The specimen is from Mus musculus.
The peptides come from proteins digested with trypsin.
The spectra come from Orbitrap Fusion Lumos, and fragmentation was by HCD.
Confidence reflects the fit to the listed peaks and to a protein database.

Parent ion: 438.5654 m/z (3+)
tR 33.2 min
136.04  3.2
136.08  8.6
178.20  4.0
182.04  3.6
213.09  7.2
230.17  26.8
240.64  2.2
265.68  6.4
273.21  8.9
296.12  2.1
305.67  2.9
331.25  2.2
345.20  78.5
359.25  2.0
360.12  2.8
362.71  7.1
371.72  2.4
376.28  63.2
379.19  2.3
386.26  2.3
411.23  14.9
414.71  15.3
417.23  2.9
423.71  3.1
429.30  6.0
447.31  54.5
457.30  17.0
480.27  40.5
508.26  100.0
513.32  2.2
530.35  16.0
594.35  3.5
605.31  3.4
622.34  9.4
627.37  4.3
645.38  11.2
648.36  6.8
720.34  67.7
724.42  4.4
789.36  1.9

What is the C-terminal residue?
Residue: lysine (K).

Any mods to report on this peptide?
Yes, namely a TMT 6/10/11-plex tag on the N-terminus, oxidation on M5 and a TMT 6/10/11-plex tag on K7.

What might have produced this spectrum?
[+229.1629]-DYPDM[+15.9949]AK[+229.1629]
Reliability: firm, 99%

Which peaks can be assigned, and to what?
{"376.28": "y1", "447.31": "y2", "594.35": "y3", "345.20": "b1", "508.26": "b2", "605.31": "b3", "720.34": "b4", "359.25": "y1-NH3", "429.30": "y2-H2O", "530.35": "y3-CH4SO", "645.38": "y4-CH4SO", "480.27": "a2", "417.23": "precursor-CH4SO^3", "213.09": "int(PD)", "360.12": "int(PDM[+15.9949])", "136.08": "Imm-Y", "230.17": "intact tag"}